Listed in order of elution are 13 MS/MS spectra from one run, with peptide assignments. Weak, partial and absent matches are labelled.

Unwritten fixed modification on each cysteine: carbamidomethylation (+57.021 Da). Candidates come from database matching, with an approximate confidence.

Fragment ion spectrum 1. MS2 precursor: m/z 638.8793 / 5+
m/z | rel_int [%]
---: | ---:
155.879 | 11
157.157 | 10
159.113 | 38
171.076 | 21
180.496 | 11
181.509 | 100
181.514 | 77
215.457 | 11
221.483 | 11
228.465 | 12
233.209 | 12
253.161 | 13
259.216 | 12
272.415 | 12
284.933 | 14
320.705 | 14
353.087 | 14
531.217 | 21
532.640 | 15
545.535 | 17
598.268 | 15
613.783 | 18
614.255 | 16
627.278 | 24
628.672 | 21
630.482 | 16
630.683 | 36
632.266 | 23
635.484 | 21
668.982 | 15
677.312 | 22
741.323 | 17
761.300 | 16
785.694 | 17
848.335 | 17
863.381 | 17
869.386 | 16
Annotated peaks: nothing assigned
Shortlist: no peptide assigned

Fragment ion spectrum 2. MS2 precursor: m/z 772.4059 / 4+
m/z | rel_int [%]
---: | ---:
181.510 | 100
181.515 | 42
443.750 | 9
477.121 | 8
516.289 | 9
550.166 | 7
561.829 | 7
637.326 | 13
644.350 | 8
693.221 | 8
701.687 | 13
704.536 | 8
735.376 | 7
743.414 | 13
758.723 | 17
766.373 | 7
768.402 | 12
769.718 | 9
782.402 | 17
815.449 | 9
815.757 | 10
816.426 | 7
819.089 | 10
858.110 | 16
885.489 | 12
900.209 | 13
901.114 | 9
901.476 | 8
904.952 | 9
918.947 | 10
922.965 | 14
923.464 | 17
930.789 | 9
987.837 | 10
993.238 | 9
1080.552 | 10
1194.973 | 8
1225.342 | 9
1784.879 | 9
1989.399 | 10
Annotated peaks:
516.289 y5
644.350 y6
743.414 y7
885.489 y9
816.426 b8
701.687 b21+++
Shortlist:
#1 KLLDMASGIGAVSTGHCHPAVVAAVQAQAAR 60%

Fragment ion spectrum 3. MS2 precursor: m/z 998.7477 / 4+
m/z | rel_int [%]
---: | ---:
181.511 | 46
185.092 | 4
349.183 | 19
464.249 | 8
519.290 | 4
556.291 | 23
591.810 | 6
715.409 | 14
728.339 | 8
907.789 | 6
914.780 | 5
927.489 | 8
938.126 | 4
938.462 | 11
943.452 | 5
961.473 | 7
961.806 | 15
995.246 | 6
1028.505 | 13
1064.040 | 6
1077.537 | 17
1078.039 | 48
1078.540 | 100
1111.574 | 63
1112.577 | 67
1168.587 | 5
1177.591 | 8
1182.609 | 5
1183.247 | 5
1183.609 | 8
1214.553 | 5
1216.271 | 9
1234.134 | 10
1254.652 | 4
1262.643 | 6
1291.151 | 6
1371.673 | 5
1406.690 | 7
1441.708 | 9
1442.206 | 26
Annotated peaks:
349.183 y3
519.290 y5
715.409 y7
927.489 y9
464.249 y9++
1111.574 y11
556.291 y11++
1182.609 y12
591.810 y12++
1214.553 b12
1077.537 b22++
1112.577 y11 13C
Shortlist:
#1 AQWRPSGTASGDSRPATGTGLVPTLGGCAAPSPDPVAVSSR 35%

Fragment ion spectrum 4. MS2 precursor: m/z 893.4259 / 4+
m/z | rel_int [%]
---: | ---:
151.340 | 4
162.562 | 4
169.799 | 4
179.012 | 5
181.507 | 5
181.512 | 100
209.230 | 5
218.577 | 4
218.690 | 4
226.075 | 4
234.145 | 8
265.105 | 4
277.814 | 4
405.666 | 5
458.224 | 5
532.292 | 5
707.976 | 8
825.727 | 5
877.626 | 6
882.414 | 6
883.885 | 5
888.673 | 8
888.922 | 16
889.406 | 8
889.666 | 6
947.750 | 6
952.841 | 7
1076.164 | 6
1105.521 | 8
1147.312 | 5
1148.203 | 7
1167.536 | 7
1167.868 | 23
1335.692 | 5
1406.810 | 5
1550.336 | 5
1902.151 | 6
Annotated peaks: nothing assigned
Shortlist: none found

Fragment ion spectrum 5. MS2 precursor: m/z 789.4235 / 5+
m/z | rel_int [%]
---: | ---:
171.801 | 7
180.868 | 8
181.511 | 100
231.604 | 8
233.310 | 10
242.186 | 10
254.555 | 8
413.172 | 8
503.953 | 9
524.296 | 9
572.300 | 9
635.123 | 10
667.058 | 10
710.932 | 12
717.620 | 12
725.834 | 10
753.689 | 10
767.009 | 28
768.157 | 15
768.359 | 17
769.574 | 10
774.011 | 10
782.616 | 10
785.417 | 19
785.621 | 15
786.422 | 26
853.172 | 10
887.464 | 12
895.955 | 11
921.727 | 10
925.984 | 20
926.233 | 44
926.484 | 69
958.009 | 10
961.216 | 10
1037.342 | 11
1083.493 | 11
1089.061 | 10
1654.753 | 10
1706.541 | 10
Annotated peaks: nothing assigned
Shortlist: unassigned

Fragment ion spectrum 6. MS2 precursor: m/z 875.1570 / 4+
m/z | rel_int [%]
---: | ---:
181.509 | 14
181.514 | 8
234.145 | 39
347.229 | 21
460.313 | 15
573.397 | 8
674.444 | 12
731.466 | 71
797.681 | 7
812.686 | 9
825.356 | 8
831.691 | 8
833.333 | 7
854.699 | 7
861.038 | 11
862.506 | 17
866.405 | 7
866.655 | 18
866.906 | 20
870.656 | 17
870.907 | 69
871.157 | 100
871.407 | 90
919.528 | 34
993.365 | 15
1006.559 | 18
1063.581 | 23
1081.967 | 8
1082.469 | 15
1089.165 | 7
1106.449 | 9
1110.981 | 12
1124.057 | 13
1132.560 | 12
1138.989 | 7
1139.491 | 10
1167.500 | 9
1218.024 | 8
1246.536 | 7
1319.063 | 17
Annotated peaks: nothing assigned
Shortlist: none found

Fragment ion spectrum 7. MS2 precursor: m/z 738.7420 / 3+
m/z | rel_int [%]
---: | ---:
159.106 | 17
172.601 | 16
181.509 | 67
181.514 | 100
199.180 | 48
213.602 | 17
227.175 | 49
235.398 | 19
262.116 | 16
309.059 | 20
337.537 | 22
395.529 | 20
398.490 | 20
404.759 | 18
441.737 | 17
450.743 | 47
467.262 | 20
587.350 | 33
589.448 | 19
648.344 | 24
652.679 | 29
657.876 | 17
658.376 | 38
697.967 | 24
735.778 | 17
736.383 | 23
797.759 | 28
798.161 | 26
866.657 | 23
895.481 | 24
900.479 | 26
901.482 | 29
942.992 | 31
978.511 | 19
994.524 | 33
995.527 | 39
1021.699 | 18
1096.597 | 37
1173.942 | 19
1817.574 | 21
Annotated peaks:
900.479 y8
450.743 y8++
1096.597 y10
994.524 y18++
227.175 b2
657.876 b12++
441.737 y8-H2O++
199.180 a2
901.482 y8 13C
Shortlist:
#1 LLAQLIEEHAPVPTAEDVLR 60%

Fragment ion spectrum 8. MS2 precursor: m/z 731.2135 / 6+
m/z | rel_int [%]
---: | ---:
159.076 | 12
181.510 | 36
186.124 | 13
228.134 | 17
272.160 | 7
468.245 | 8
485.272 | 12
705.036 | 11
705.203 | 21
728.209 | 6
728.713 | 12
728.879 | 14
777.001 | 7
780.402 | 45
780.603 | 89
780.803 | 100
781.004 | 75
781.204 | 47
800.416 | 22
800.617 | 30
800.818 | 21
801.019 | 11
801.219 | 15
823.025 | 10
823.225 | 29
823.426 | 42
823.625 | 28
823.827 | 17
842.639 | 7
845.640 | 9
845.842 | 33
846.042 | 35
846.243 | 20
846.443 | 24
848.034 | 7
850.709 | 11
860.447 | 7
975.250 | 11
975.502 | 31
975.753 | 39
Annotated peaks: nothing assigned
Shortlist: unassigned

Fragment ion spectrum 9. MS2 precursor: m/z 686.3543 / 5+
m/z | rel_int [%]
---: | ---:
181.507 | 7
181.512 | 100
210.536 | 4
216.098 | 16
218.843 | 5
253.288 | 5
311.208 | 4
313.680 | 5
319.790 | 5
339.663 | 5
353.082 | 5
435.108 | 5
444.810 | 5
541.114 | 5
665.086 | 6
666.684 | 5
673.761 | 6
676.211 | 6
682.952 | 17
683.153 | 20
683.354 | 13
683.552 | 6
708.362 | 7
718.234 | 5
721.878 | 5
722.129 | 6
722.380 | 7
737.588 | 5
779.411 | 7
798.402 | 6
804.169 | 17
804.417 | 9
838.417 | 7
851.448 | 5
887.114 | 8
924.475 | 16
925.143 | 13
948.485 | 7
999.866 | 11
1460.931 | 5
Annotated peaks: nothing assigned
Shortlist: unknown

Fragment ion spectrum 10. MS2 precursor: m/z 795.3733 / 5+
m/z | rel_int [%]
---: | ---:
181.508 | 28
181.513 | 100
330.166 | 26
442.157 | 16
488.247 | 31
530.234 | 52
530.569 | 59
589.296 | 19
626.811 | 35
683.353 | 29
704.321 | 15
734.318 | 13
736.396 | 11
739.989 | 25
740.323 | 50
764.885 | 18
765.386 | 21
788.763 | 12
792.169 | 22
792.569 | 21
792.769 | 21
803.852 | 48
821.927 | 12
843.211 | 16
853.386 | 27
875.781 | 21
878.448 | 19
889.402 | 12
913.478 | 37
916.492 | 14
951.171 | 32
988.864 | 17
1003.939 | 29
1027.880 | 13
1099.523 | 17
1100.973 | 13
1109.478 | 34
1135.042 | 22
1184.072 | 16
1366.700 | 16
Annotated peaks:
488.247 y4
589.296 y5
704.321 y6
889.402 y8
803.852 y13++
853.386 y14++
1109.478 y19++
739.989 y19+++
530.234 b5
626.811 b11++
683.353 b12++
764.885 b13++
878.448 b15++
1184.072 b21++
1100.973 y19-NH3++
442.157 internal PDND
740.323 y19+++ 13C
765.386 b13++ 13C
Shortlist:
#1 WGSQAILHMVEIYLNPDNDAVW[+15.9949]EEKENADTPESR 90%

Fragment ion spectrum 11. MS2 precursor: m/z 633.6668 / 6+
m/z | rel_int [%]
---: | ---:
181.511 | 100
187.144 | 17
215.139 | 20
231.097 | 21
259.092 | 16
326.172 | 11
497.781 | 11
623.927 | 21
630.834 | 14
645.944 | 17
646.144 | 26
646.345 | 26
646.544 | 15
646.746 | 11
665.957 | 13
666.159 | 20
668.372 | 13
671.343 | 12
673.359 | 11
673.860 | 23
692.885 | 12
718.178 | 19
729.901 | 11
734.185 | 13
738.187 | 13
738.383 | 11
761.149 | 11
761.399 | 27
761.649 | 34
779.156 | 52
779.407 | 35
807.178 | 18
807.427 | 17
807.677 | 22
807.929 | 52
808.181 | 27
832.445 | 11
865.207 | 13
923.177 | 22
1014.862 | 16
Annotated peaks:
497.781 y8++
673.359 y11++
729.901 y12++
215.139 b2
326.172 b3-H2O
187.144 a2
630.834 precursor-NH3^6
Shortlist:
#1 ITEEVLADCPHQAFRPLVYVLGFFHAVVQERR 60%

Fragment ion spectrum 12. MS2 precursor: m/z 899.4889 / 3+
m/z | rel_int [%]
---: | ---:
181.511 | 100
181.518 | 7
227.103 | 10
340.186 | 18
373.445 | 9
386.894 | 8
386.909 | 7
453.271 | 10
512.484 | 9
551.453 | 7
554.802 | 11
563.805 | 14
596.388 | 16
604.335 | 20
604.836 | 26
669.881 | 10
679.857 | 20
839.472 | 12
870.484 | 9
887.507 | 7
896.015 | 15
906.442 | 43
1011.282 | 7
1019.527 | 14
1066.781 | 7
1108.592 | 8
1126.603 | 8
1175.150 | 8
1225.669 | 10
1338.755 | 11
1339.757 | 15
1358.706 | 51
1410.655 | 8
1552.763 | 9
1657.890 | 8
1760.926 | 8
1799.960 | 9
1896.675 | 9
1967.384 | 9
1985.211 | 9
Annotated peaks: nothing assigned
Shortlist: no confident match

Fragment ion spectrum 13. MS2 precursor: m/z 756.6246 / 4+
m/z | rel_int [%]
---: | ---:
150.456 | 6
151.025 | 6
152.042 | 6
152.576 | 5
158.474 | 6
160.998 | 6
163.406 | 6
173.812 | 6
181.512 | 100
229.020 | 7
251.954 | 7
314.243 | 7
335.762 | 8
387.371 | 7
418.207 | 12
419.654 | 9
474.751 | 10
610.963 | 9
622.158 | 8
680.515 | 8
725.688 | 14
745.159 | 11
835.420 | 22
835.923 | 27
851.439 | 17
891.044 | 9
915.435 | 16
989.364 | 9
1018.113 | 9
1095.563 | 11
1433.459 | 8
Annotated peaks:
835.420 y14++
915.435 y15++
851.439 b8
474.751 b9++
1095.563 b10
835.923 y14++ 13C
Shortlist:
#1 IPGAHFDLPFVCPLDHLLDLENGMFR 60%

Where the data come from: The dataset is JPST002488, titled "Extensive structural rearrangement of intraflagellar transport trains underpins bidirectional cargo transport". Sample species: Chlamydomonas reinhardtii. Sample conditions: strain: CC-4422 (dhc1b-3, mt+); genotype: dhc1b-3 temperature-sensitive dynein-2 heavy chain mutant; material: cilia; treatment: 34 °C for 10 hours, in situ DSSO cross-linking; medium: Tris-acetate-phosphate (TAP); extract: DSSO cross-linked peptides, size exclusion chromatography fraction; fraction: SEC A4. The peptides come from proteins digested with trypsin. Spectra were acquired on Orbitrap Eclipse.